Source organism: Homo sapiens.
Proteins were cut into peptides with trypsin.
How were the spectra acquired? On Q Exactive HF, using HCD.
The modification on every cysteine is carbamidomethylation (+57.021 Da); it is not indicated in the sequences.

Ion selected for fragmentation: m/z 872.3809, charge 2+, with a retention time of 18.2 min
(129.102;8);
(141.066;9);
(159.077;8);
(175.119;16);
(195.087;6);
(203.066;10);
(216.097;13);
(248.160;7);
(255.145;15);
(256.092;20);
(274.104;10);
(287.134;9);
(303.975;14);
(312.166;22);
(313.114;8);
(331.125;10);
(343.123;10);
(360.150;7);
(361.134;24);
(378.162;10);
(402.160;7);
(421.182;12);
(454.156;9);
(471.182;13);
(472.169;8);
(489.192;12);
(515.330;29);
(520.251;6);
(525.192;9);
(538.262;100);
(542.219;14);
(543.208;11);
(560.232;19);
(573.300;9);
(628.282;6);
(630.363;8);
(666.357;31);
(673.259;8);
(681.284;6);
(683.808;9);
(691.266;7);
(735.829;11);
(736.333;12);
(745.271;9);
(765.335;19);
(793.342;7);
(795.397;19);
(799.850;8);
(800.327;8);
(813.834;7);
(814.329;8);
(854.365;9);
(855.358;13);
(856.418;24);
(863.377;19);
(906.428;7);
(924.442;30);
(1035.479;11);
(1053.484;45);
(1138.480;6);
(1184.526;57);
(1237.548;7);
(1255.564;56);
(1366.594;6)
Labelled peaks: 255.145 [y2 +HV]; 312.166 [y3 +G]; 538.262 [y5 +PE]; 666.357 [y6 +K]; 795.397 [y7 +E]; 924.442 [y8 +E]; 1053.484 [y9 +E]; 1184.526 [y10 +M]; 1255.564 [y11 +A]; 628.282 [y11^2]; 735.829 [y13^2 +SQ]; 793.342 [y14^2 +D]; 159.077 [b2 +GT]; 274.104 [b3 +D]; 361.134 [b4 +S]; 489.192 [b5 +Q]; 560.232 [b6 +A]; 691.266 [b7 +M]; 813.834 [b15^2]; 520.251 [y5-H2O]; 906.428 [y8-H2O]; 1035.479 [y9-H2O]; 1237.548 [y11-H2O]; 1366.594 [y12-NH3]; 683.808 [y12-NH3^2]; 141.066 [b2-H2O]; 256.092 [b3-H2O]; 343.123 [b4-H2O]; 471.182 [b5-H2O]; 472.169 [b5-NH3]; 542.219 [b6-H2O]; 543.208 [b6-NH3]; 673.259 [b7-H2O]; 863.377 [p-H2O^2]; 195.087 [internal GH]; 203.066 [internal DS]; 216.097 [internal SQ]; 287.134 [internal SQA]; 313.114 [internal DSQ-H2O]; 331.125 [internal DSQ]; 402.160 [internal DSQA]; 421.182 [internal PEGH]; 736.333 [y13^2 isotope]; 814.329 [b15^2 isotope]
Peptide call: GTDSQAMEEEKPEGHV [firm]
Modified residues: none | Elemental formula: C70H110N20O30S | Bond coverage: 13 of 15 | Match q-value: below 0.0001 | Neutral mass: 1742.747 Da